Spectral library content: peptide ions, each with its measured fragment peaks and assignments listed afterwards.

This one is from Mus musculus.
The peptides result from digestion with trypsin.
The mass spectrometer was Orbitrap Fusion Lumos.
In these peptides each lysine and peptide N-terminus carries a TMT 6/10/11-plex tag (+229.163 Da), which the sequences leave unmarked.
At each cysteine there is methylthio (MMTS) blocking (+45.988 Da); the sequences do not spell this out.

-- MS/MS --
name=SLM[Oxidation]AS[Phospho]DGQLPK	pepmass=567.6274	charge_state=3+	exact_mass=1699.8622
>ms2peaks
101.071/2 imm Q; 170.081/1;
178.324/2; 186.087/1;
216.086/3; 230.170/12 cleaved tag;
237.167/18 y2++; 248.180/3;
256.092/1; 273.212/3;
289.164/3; 301.207/7;
317.202/2 b1; 348.716/1;
372.280/3; 376.275/17 y1;
380.714/2; 384.707/4;
393.704/2; 400.275/5;
402.709/2; 412.726/3;
413.218/3; 416.707/11;
421.731/3; 423.161/1;
430.286/6 b2; 436.212/1;
441.172/1; 441.301/1;
444.725/9; 445.217/10;
453.730/21; 468.242/4;
469.296/100; 472.325/2;
473.328/78 y2; 477.247/3;
487.307/8; 500.241/4;
509.246/9; 513.322/3 b3-CH4SO;
518.313/8; 527.319/2;
553.307/4; 565.788/1;
577.321/12 b3; 586.412/7 y3;
643.433/2; 648.358/2 b4;
768.407/2; 801.420/1;
802.420/1; 819.447/2;
825.429/2; 832.406/3 b6-H3PO4;
889.427/7 b7-H3PO4; 925.492/2;
953.487/5; 989.490/2;
999.474/1; 1017.485/13 b8-H3PO4;
1115.462/3 b8; 1130.568/1 b9-H3PO4
Posterior probability: 99%